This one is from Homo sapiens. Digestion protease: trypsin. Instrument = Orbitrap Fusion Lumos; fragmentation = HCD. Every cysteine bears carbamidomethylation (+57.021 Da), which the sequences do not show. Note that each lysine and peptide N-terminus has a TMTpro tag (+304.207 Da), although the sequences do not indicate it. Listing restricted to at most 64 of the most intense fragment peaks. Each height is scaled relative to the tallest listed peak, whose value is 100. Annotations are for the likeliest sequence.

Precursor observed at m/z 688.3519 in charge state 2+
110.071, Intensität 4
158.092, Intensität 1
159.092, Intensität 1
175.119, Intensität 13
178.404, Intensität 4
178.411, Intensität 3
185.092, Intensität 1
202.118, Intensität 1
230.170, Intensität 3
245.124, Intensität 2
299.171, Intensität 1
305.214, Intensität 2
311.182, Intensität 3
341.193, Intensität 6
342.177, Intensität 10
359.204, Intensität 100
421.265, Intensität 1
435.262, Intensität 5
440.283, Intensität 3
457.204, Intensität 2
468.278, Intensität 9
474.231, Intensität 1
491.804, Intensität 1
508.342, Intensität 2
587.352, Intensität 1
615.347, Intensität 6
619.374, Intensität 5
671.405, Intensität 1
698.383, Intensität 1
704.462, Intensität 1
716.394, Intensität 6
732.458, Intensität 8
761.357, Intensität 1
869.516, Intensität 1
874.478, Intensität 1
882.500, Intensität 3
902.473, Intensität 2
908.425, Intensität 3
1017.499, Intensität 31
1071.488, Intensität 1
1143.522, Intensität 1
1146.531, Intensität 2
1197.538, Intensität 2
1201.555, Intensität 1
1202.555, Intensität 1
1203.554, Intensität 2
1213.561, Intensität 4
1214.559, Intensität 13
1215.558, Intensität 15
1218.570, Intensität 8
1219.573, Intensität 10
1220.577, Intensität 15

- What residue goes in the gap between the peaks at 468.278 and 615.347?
  Observed 147.069, residue mass 147.068, matched to phenylalanine (F).

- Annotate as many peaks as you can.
  175.119	y1 +R
359.204	y3 +PS
474.231	y4 +D
761.357	y6 +TW
908.425	y7 +F
468.278	b1 +Y
615.347	b2 +F
716.394	b3 +T
902.473	b4 +W
1017.499	b5 +D
158.092	y1-NH3
245.124	y2-NH3
341.193	y3-H2O
342.177	y3-NH3
457.204	y4-NH3
698.383	b3-H2O
440.283	a1
587.352	a2
874.478	a4
185.092	internal PS
159.092	immonium W
305.214	tag ion

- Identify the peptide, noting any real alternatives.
  YFTWDPSR 0.99